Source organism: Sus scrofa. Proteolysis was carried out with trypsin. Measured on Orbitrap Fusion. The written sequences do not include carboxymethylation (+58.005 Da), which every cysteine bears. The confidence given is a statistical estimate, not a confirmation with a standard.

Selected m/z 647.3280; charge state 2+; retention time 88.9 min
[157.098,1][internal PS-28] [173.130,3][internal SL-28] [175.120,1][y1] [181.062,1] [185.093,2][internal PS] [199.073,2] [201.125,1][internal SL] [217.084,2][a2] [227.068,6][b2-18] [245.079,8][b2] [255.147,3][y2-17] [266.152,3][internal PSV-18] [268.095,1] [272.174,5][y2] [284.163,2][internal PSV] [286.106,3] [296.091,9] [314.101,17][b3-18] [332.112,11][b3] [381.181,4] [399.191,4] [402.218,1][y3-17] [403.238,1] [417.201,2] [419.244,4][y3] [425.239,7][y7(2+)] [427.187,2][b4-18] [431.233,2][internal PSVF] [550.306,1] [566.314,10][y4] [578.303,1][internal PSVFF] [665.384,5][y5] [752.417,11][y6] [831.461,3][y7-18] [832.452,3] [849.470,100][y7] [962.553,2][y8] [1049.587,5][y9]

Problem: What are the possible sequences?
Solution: EDSLPSVFFPR 0.99

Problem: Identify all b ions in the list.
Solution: b2 and b3.

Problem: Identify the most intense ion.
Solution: Identity of m/z 849.470: y7 - the last 7 residues (PSVFFPR), charge 1+.